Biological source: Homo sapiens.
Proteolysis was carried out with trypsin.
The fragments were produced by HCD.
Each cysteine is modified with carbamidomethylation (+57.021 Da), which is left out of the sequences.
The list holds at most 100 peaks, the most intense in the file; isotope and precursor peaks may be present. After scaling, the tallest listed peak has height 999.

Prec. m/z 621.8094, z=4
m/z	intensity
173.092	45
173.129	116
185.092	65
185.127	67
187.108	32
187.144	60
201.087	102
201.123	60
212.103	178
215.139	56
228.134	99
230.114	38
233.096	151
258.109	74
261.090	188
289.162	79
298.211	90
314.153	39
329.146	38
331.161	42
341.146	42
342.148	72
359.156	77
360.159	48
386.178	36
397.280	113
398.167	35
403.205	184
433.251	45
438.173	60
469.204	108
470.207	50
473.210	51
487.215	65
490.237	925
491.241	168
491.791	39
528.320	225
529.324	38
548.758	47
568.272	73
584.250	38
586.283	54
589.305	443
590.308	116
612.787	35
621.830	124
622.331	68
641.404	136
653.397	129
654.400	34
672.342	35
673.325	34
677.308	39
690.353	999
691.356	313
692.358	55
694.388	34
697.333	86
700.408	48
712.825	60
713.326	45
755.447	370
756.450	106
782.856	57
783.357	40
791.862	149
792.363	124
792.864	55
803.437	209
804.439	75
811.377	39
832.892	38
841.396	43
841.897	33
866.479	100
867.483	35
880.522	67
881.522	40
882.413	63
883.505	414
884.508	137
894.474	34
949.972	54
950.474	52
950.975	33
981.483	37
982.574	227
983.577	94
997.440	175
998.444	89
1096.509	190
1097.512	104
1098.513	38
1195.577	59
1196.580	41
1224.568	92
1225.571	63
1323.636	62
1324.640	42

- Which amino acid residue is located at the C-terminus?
  R, that is, arginine.

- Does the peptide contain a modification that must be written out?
  Yes, it carries oxidation on M10.

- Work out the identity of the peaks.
  173.092: int TA, 173.129: int TV-CO, 187.108: int VS, 187.144: int IT-CO, 201.087: int AE, 201.123: int TV, 212.103: b3-H2O, 215.139: int IT, 228.134: int GAV, 230.114: b3, 258.109: int AEG, 289.162: y3, 329.146: int AEGA, 331.161: a4, 341.146: b4-H2O, 359.156: b4, 386.178: y4-NH3, 398.167: b5-H2O, 403.205: y4, 438.173: int HGQD, 469.204: b6-H2O, 470.207: b6-H2O isotope, 473.210: y5-NH3, 487.215: b6, 490.237: y5, 491.241: y5 isotope, 568.272: b7-H2O, 586.283: b7, 589.305: y6, 590.308: y6 isotope, 672.342: y7-H2O, 673.325: y7-NH3, 690.353: y7, 691.356: y7 isotope, 692.358: y7 2nd isotope, 782.856: b16-H2O²⁺, 783.357: b16-H2O²⁺ isotope, 791.862: b16²⁺, 792.363: b16²⁺ isotope, 792.864: b16²⁺ 2nd isotope, 803.437: y8, 804.439: y8 isotope, 841.396: b17²⁺, 841.897: b17²⁺ isotope, 949.972: y18²⁺, 950.474: y18²⁺ isotope, 950.975: y18²⁺ 2nd isotope

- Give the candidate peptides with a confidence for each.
  GTAEGAVDAM[Oxidation]LLHGQDVITVSNGGR 99%